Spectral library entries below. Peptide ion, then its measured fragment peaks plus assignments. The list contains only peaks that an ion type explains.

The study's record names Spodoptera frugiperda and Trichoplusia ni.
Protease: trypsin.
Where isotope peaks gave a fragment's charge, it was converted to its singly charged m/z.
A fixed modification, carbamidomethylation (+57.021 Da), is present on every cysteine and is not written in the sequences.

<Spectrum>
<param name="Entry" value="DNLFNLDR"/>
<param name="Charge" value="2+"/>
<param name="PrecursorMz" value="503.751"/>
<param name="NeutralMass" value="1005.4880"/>
<mz>112.087 120.081 158.092 175.119 202.082 212.067 213.051 230.077 273.119 290.146 326.135 343.161 386.205 403.231 500.247 517.273 647.317 664.341 777.425</mz>
<abundance>5 43 11 100 19 20 20 98 10 16 5 9 4 16 13 61 5 87 45</abundance>
<assignment>"R-NH3 immonium" "F immonium" "y1-NH3" "y1" "a2" "b2-H2O" "b2-NH3" "b2" "y2-NH3" "y2" "b3-NH3" "b3" "y3-NH3" "y3" "y4-NH3" "y4" "y5-NH3" "y5" "y6"</assignment>
</Spectrum>
Confidence: 99%

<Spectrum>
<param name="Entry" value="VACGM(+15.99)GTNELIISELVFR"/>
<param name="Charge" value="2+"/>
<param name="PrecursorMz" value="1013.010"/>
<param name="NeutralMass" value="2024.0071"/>
<mz>120.081 133.043 143.118 158.092 171.113 175.119 205.064 218.059 232.075 244.094 289.097 303.147 305.160 312.155 322.187 330.165 331.143 357.179 365.095 388.165 404.231 421.256 429.235 436.128 471.198 507.206 528.221 534.340 535.198 663.383 675.255 750.414 863.498 936.351 976.583 1089.668 1200.704 1218.710 1315.729 1332.753 1433.799 1472.814 1473.799 1490.821 1630.879 1694.877</mz>
<abundance>12 63 11 6 12 47 10 12 5 4 8 4 7 3 36 7 18 3 22 7 3 24 4 7 8 4 4 34 5 15 5 100 77 4 84 58 7 38 7 56 23 3 10 70 20 6</abundance>
<assignment>"F immonium" "C(cam) immonium" "a2" "y1-NH3" "b2" "y1" "int(GM(+15.99))" "int(CG)" "int(AC)" "int(NE)" "int(ACG)" "a3" "y2-NH3" "int(ISE-H2O)" "y2" "int(ISE)" "b3" "int(NEL)" "int(CGM(+15.99))" "b4" "y3-NH3" "y3" "int(SELV)" "int(ACGM(+15.99))" "b5-CH4SO" "a5" "b6-CH4SO" "y4" "b5" "y5" "b7-H2O" "y6" "y7" "b9" "y8" "y9" "y10-H2O" "y10" "y11-NH3" "y11" "y12" "y13-H2O" "y13-NH3" "y13" "y15-CH4SO" "y15"</assignment>
</Spectrum>
Confidence: 99%

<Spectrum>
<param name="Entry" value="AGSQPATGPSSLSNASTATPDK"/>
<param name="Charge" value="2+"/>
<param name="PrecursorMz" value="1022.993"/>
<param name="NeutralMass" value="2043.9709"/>
<mz>129.066 129.102 130.086 147.113 198.087 216.097 252.134 255.108 262.138 270.144 273.119 297.152 326.145 327.168 341.180 344.155 359.191 441.207 460.240 494.234 512.245 531.278 595.285 613.296 632.325 652.298 670.313 719.357 790.390 904.431 991.468 1104.552 1191.585 1278.611 1357.657 1375.668 1414.670 1432.687 1515.718 1533.736 1683.815 1701.825</mz>
<abundance>29 10 7 17 32 37 13 8 11 24 10 10 28 10 13 17 100 5 26 10 7 7 11 10 10 7 6 18 12 16 32 12 15 6 6 54 8 53 6 24 32 81</abundance>
<assignment>"b2" "y1-H2O" "y1-NH3" "y1" "b3-H2O" "b3" "int(PAT-H2O)" "int(GSQ-H2O)" "y2" "int(PAT)" "int(GSQ)" "int(QPA)" "b4-H2O" "int(PATG)" "y3-H2O" "b4" "y3" "b5" "y4" "b6-H2O" "b6" "y5" "b7-H2O" "b7" "y6" "b8-H2O" "b8" "y7" "y8" "y9" "y10" "y11" "y12" "y13" "y14-H2O" "y14" "y15-H2O" "y15" "y16-H2O" "y16" "y18-H2O" "y18"</assignment>
</Spectrum>
Confidence: 99%